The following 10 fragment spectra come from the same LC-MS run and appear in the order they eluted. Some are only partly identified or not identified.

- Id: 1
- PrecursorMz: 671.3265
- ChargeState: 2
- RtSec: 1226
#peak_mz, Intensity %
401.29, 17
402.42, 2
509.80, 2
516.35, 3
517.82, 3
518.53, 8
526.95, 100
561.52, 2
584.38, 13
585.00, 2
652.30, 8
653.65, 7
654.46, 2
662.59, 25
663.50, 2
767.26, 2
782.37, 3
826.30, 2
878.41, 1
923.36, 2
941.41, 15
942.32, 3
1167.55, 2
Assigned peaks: 401.29: y3; 402.42: y3 M+1; 516.35: y4; 517.82: y8-H2O²⁺; 526.95: y8²⁺; 584.38: y9²⁺ or b10²⁺; 662.59: prec-H2O²⁺; 782.37: y6; 826.30: b7; 923.36: b8-H2O; 941.41: b8; 942.32: b8 M+1
Candidates:
#1 SSN(+0.98)NRHEDLLR [probable, 90%]
#2 SSNN(+0.98)RHEDLLR [unlikely, 5%]

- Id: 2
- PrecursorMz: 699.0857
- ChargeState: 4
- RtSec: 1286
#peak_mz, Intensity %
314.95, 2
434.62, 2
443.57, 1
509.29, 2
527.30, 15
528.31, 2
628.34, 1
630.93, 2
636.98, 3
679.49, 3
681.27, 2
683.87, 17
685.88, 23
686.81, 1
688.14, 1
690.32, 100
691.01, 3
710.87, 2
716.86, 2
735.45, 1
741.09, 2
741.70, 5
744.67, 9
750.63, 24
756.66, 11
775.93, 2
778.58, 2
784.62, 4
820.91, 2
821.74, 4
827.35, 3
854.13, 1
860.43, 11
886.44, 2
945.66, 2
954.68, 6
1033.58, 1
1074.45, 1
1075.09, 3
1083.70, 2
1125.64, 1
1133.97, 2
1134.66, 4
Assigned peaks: 527.30: y5; 528.31: y5 M+1; 741.70: y21³⁺; 756.66: b21³⁺; 784.62: y22³⁺; 860.43: y24³⁺; 954.68: y18²⁺; 1083.70: b20²⁺; 1133.97: b21²⁺
Candidates:
#1 KSQVQESVSN(+0.98)DTM(+15.99)VKPDSSTTPTPGR [possible, 50%]

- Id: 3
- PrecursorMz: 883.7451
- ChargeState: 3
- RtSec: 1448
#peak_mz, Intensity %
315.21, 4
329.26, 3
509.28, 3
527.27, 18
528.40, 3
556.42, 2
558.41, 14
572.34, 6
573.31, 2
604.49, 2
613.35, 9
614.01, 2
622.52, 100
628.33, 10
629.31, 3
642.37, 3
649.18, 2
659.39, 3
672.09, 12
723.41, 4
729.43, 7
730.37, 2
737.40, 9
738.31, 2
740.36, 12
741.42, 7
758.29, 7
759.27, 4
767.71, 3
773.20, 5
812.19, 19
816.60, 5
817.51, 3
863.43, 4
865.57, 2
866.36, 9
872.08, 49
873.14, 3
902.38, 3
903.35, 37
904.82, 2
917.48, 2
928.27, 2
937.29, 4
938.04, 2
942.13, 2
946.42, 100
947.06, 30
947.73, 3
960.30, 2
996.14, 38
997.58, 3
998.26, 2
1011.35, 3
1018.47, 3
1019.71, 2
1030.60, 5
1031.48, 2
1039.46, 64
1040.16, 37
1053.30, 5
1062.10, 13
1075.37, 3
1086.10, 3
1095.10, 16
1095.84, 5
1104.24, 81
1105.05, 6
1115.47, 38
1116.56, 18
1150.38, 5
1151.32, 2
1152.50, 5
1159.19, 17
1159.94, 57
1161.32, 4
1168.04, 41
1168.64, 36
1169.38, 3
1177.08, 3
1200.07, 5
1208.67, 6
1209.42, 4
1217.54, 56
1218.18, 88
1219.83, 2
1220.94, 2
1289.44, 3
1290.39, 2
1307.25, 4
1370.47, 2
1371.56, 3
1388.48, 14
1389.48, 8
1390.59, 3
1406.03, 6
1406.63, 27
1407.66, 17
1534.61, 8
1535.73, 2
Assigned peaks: 315.21: b3; 329.26: y3; 509.28: y5-H2O; 527.27: y5; 528.40: y5 M+1; 558.41: y11²⁺; 572.34: b5; 573.31: b5 M+1; 613.35: y12-H2O²⁺; 622.52: y12²⁺; 628.33: y6; 629.31: y6 M+1; 659.39: b6; 672.09: y13²⁺; 729.43: y7; 730.37: y7 M+1; 737.40: y14²⁺; 740.36: b7-H2O; 741.42: b7-H2O M+1; 758.29: b7; 759.27: b7 M+1; 812.19: y23³⁺; 903.35: y9; 917.48: b17²⁺; 946.42: y18²⁺; 960.30: b9; 996.14: y19²⁺; 1018.47: y10; 1039.46: y20²⁺; 1062.10: b20²⁺; 1075.37: b10; 1095.10: y21-H2O²⁺; 1104.24: y21²⁺; 1115.47: y11; 1116.56: y11 M+1; 1159.19: y22-H2O²⁺; 1168.04: y22²⁺; 1217.54: y23²⁺; 1388.48: b13-H2O; 1389.48: b13-H2O M+1; 1406.63: b13; 1407.66: b13 M+1; 1534.61: b14; 1535.73: b14 M+1
Candidates:
#1 SQVQESVSN(+0.98)DTMVKPDSSTTPTPGR [probable, 90%]

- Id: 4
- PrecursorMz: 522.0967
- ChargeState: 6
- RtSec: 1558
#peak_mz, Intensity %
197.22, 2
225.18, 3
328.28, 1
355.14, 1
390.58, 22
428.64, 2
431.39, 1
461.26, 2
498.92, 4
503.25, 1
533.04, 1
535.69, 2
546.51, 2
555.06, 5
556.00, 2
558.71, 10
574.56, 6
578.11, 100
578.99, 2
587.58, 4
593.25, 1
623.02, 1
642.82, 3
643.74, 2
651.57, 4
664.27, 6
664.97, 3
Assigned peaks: nothing assigned
Candidates: no reliable match

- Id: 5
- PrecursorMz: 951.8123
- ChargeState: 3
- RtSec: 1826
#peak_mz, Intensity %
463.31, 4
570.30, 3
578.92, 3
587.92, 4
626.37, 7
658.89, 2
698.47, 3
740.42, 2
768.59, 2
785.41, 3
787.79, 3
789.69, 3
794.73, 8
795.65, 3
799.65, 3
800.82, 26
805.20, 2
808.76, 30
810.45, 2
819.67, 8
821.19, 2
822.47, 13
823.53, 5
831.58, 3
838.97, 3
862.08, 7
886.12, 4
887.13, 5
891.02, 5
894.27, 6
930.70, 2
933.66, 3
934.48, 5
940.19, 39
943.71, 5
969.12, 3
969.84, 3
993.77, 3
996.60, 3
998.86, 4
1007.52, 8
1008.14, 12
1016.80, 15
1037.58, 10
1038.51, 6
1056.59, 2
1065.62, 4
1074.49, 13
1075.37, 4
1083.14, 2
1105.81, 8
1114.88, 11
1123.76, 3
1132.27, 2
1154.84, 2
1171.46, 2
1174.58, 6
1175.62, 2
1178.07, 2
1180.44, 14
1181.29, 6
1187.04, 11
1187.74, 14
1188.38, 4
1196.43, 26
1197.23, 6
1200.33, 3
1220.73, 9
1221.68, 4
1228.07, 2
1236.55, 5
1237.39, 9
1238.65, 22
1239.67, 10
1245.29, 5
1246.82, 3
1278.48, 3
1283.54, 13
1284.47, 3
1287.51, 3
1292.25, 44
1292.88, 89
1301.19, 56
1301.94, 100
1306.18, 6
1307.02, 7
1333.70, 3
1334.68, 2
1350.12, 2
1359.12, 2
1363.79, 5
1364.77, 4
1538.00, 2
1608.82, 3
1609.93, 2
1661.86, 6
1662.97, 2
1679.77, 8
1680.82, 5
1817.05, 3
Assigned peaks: 463.31: y4; 626.37: y5; 658.89: y12²⁺; 800.82: y21³⁺; 808.76: y14²⁺; 822.47: y7; 823.53: y7 M+1; 930.70: y16²⁺; 1016.80: b18²⁺; 1037.58: y9; 1038.51: y9 M+1; 1105.81: b20-H2O²⁺; 1114.88: b20²⁺; 1174.58: y10; 1175.62: y10 M+1; 1187.04: b21-H2O²⁺; 1196.43: b21²⁺; 1200.33: y21²⁺; 1220.73: b11-H2O; 1221.68: b11-H2O M+1; 1238.65: b11; 1239.67: b11 M+1; 1292.25: b23-H2O²⁺; 1301.19: b23²⁺; 1306.18: y23²⁺; 1608.82: b14; 1609.93: b14 M+1; 1679.77: b15; 1680.82: b15 M+1; 1817.05: b16
Candidates:
#1 ELPDANTRPEDLWAAHSKPVYPLPH [confident, 99%]

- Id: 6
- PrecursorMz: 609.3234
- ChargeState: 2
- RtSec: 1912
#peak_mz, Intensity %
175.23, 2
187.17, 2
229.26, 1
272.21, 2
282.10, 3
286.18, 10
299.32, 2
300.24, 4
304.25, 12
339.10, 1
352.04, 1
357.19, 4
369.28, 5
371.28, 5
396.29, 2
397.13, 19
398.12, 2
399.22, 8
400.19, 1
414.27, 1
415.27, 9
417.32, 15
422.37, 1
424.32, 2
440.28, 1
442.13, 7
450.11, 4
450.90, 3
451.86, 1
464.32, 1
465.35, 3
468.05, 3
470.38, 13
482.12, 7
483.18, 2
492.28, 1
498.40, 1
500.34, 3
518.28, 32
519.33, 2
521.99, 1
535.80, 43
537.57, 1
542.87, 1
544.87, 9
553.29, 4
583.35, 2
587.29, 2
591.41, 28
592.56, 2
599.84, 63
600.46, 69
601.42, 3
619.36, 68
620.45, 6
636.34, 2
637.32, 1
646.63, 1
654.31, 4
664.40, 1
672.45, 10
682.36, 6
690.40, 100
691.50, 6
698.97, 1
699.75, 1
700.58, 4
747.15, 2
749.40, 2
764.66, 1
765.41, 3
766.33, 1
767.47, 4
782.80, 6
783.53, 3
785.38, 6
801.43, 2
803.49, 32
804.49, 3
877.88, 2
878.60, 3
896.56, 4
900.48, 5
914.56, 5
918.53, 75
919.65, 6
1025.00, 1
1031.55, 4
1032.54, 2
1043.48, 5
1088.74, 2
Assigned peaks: 282.10: b3-H2O; 286.18: y2-H2O; 300.24: b3; 304.25: y2; 397.13: b4-H2O; 399.22: y3-H2O; 400.19: y3-H2O M+1; 415.27: b4; 417.32: y3; 518.28: y4; 519.33: y4 M+1; 535.80: y10-H2O²⁺; 544.87: y10²⁺; 600.46: prec-H2O²⁺; 619.36: y5; 620.45: y5 M+1; 672.45: y6-H2O or a7; 682.36: b7-H2O; 690.40: y6; 691.50: y6 M+1; 783.53: b8-H2O; 803.49: y7; 804.49: y7 M+1; 896.56: b9-H2O; 900.48: y8-H2O; 914.56: b9; 918.53: y8; 919.65: y8 M+1; 1031.55: y9; 1032.54: y9 M+1; 1043.48: b10; 1088.74: y10
Candidates:
#1 Q(+0.98)GIDLATTLER [confident, 99%]

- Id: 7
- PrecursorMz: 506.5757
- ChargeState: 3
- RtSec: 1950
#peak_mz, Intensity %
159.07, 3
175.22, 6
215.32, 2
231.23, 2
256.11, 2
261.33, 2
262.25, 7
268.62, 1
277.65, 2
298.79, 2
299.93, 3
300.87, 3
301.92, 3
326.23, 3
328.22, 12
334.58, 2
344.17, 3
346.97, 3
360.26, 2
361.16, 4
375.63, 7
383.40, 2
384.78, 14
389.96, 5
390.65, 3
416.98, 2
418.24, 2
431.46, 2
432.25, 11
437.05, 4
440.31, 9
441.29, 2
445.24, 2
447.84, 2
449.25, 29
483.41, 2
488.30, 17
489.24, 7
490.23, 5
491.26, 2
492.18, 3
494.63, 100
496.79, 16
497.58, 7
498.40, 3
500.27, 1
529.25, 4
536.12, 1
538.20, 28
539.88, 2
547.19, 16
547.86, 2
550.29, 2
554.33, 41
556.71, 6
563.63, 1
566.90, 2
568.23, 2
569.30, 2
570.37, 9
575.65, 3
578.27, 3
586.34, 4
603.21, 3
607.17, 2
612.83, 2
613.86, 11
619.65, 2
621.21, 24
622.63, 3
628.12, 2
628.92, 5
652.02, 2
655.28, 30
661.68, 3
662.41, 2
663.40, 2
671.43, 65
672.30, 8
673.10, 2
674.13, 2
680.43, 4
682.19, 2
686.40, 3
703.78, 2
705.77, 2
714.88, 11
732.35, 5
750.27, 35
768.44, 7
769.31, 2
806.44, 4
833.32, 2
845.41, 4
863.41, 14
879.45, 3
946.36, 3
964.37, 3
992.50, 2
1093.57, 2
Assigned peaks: 159.07: b2; 175.22: y1; 262.25: y2; 328.22: y5²⁺; 361.16: b4; 384.78: y6²⁺; 432.25: b8²⁺; 440.31: y7-H2O²⁺; 449.25: y7²⁺; 496.79: y8-H2O²⁺; 538.20: b10-H2O²⁺; 547.19: b10²⁺; 554.33: y4; 570.37: y9-H2O²⁺; 613.86: y10-H2O²⁺; 621.21: b6; 655.28: y5; 671.43: y11-H2O²⁺; 680.43: y11²⁺; 714.88: y12-H2O²⁺; 750.27: b7; 768.44: y6; 769.31: y6 M+1; 863.41: b8; 964.37: b9; 1093.57: b10
Candidates:
#1 ASDSFLELTEYSR [confident, 99%]

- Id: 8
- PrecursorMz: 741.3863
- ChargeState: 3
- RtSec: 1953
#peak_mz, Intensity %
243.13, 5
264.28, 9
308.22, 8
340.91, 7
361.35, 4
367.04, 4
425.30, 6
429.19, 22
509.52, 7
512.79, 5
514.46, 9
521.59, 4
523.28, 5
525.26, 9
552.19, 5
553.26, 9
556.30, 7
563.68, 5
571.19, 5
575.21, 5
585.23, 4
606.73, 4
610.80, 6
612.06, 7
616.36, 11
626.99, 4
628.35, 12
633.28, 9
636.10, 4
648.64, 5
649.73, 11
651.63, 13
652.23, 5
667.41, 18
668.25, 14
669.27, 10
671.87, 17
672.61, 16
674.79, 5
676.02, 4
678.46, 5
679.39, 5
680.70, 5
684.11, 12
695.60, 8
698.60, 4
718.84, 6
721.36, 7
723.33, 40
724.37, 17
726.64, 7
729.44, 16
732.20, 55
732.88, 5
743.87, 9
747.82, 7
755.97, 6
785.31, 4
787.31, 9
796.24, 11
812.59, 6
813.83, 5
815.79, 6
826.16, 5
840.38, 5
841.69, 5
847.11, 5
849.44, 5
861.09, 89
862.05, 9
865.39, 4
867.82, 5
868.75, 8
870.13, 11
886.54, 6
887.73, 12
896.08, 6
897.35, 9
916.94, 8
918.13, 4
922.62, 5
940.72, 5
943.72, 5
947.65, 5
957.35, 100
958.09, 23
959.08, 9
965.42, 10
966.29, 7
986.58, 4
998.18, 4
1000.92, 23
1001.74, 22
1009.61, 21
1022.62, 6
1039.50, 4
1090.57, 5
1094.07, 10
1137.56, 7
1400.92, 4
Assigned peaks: 308.22: b3; 429.19: y4; 514.46: y9²⁺; 698.60: y13²⁺; 755.97: y14²⁺; 812.59: y15²⁺; 861.09: y16²⁺; 897.35: b17²⁺ or y8-NH3; 958.09: y18²⁺; 1009.61: y9-H2O
Candidates:
#1 GM(+31.99)SPPPLDAPLSIIEKDPNAK [probable, 85%]

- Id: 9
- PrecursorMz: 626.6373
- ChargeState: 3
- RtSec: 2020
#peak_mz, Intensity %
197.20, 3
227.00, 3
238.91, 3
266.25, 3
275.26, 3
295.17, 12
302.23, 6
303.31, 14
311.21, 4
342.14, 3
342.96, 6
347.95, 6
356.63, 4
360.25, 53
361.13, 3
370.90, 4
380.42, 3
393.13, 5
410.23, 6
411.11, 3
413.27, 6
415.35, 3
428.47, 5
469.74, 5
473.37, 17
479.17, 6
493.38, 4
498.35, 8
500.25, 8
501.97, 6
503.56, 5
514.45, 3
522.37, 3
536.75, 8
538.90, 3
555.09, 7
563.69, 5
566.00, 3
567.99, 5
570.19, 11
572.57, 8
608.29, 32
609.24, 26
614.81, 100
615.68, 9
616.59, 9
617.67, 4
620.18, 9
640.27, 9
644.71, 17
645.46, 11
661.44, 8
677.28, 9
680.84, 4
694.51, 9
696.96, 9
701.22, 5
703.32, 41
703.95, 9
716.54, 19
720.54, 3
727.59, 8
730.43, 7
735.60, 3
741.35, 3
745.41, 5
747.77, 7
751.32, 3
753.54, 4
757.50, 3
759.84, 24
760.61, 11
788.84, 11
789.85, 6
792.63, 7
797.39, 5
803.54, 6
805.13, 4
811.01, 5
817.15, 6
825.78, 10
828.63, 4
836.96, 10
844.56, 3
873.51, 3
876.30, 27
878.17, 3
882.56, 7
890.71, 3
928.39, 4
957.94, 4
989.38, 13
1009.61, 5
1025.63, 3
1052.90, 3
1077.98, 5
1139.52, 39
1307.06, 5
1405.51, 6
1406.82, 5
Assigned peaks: 303.31: y2; 360.25: y3; 361.13: y3 M+1; 473.37: y4; 501.97: y9²⁺; 572.57: y5; 614.81: y11-H2O²⁺; 694.51: b12-H2O²⁺; 703.32: b12²⁺; 745.41: b6; 759.84: b13²⁺; 788.84: b14²⁺; 876.30: b7; 989.38: b8
Candidates:
#1 M(+15.99)EPEELMLSTEVIGQR [likely, 75%]
#2 MEP(+15.99)EELMLSTEVIGQR [unlikely, 15%]
#3 MEPEELM(+15.99)LSTEVIGQR [unlikely, 10%]

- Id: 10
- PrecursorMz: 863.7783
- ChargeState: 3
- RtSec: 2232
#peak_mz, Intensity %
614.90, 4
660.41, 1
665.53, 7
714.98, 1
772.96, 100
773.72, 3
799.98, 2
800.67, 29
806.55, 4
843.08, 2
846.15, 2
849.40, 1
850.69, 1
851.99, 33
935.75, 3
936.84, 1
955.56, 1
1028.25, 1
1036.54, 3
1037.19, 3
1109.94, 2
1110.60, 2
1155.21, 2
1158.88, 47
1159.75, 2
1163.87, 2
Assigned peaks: 614.90: y11²⁺; 665.53: y12²⁺; 772.96: y20³⁺; 800.67: y21-H2O³⁺; 935.75: y17²⁺; 1036.54: y18²⁺; 1158.88: y20²⁺
Candidates:
#1 DGTPFW(+15.99)NLLTVTPIKDDQGNTIK [unlikely, 35%]

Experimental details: Sample: Arabidopsis thaliana. The study examines autophosphorylation sites of recombinant Arabidopsis phototropin2 (Phot2). Wild-type Phot2 or a kinase-dead derivative (Phot2-DN) was incubated with ATP under different conditions, such as blue light or darkness, and then analysed for phosphorylation. The sample: material: recombinant phototropin2 protein. enzyme=trypsin. Mass spectrometer LTQ Orbitrap, fragmentation CID. Fragment tolerance: 0.5 m/z.